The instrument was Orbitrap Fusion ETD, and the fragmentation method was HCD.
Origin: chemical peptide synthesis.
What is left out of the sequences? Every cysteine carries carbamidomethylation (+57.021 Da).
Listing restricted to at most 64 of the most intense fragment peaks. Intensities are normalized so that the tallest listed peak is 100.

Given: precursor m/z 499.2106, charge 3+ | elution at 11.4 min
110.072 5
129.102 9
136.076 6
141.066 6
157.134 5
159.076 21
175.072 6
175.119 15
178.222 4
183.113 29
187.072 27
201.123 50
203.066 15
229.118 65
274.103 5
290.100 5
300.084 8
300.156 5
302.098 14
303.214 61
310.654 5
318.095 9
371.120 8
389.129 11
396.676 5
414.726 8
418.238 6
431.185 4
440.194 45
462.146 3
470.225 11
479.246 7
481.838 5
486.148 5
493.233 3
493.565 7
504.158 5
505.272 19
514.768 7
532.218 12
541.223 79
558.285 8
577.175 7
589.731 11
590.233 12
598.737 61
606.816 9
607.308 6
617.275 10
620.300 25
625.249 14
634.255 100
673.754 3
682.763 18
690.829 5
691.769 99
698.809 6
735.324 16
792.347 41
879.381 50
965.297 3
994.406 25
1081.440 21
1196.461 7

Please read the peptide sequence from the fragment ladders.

A neutral mass of 1494.610 Da follows from the precursor at m/z 499.2106 with charge 3+.

Series: y; read from: C-terminus; start: water plus a proton (19.018):
y1 175.119: +156.101 = R
y2 303.214: +128.095 = K
y3 418.238: +115.024 = D
y4 505.272: +87.034 = S
y5 620.300: +115.028 = D
y6 735.324: +115.024 = D
y7 792.347: +57.023 = G
y8 879.381: +87.034 = S
y9 994.406: +115.025 = D
y10 1081.440: +87.034 = S
y11 1196.461: +115.021 = D
The gap from the last y ion to the whole peptide (MH+) is 299.16, which corresponds to maybe L/I + W; order not shown

The b ladder begins at 1.007 (a proton) and is read from the N-terminus:
b2 229.118: +228.111 = maybe D + L/I, or E + V, or M + P; order not shown
b3 300.156: +71.038 = A

Putting the steps together: (228.111 Da)ADSDSGDDSDKR. This is not a full sequence.

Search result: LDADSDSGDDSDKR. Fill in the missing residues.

The gap of 228.111 is LD, calculated 228.111.
The peptide's calculated mass is 1494.607 Da.

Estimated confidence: 99%
What each peak is:
  634.26 y12^2
  691.77 y13^2
  541.22 y10^2
  229.12 b2
  303.21 y2
  598.74 y11^2
  201.12 a2
  879.38 y8
  440.19 y8^2
  792.35 y7
  187.07 internal DA
  994.41 y9
  620.30 y5
  1081.44 y10
  159.08 internal DA-28
  505.27 y4
  682.76 y13-18^2
  735.32 y6
  175.12 y1
  203.07 internal DS
  625.25 y12-18^2
  302.10 internal DAD
  532.22 y10-18^2
  590.23 y11-18^2 iso1
  389.13 internal DADS
  589.73 y11-18^2
  318.10 internal DSD
  300.08 internal DSD-18
  1196.46 y11
  175.07 internal DS-28
  418.24 y3
  300.16 b3
  396.68 y7^2
  310.65 y5^2
  274.10 internal ADS
  290.10 internal SDS
  431.19 y8-18^2